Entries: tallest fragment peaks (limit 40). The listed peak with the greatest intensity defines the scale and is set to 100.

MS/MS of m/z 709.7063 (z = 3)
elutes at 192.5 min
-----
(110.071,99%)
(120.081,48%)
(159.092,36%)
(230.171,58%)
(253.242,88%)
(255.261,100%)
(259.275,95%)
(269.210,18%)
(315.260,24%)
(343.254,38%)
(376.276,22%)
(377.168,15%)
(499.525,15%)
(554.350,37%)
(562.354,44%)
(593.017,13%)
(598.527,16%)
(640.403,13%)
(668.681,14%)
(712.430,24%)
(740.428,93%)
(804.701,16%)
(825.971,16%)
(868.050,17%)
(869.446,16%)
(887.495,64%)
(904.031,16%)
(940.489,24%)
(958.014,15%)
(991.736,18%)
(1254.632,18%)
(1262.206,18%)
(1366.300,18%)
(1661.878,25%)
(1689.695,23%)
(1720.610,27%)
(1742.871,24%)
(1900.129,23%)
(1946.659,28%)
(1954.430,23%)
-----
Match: [TMT6plex]-IPNWFHYAC[Carbamidomethyl]FWK[TMT6plex], near certain, 99%
PTMs: a TMT 6/10/11-plex tag on the N-terminus, carbamidomethylation on C9 and a TMT 6/10/11-plex tag on K12 | Formula: C100[13C]8H145N21[15N]2O20S | Matched intensity: 47% | Measured neutral mass: 2126.097 Da | Order not fixed by the main ion series: P2-N3, H6-Y7, C9-F10
What each peak is:
ion	m/z
y1	376.28
y2	562.35
y4	869.45
y5	940.49
b1	343.25
b3	554.35
b4	740.43
b5	887.50
a1	315.26
a4	712.43
immonium H	110.07
immonium F	120.08
immonium W	159.09
cleaved tag	230.17

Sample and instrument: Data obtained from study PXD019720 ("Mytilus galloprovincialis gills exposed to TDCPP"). Organism of origin: Mytilus galloprovincialis. Sample conditions: run type: fraction series; material: gills; mixed conditions: control, solvent control (acetone) and TDCPP 10 µg/L at 7 and 28 days; extract: high pH reversed-phase peptide fraction; fraction: fraction 8. The enzyme used for digestion was trypsin. The instrument used was LTQ Orbitrap Elite.